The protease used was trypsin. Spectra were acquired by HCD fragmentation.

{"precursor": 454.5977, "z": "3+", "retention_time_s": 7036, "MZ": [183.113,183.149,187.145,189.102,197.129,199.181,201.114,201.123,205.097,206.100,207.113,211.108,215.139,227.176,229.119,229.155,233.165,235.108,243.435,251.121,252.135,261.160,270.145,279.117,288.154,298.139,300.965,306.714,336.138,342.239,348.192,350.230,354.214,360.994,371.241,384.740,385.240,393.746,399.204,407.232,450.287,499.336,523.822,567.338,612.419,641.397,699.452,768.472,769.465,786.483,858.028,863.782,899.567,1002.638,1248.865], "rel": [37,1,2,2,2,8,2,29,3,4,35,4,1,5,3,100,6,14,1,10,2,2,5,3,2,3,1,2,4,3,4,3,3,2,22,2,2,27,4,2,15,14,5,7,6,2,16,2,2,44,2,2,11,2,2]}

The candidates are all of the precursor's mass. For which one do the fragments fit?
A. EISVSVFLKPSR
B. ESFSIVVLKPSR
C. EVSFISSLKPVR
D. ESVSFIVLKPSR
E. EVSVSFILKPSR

EVSFISSLKPVR, listed as C. Match counts for b and y ions: 0 for A, 2 for B, 13 for C, 3 for D and 3 for E.

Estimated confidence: 0.99
What each peak is: 786.483 = y7 | 207.113 = internal-SF-CO | 201.123 = a2 | 393.746 = y7^2 | 371.241 = y3 | 699.452 = y6 | 450.287 = y8^2 | 235.108 = internal-SF | 499.336 = y4 | 899.567 = y8 | 567.338 = y10^2 | 612.419 = y5 | 233.165 = internal-FI-CO | 523.822 = y9^2 | 211.108 = b2-H2O | 348.192 = internal-SFI | 298.139 = b3-H2O | 354.214 = y3-NH3 | 229.119 = b2 | 350.230 = y6^2 | 197.129 = internal-PV | 261.160 = internal-FI | 288.154 = a3 | 768.472 = y7-H2O | 306.714 = y5^2 | 384.740 = y7-H2O^2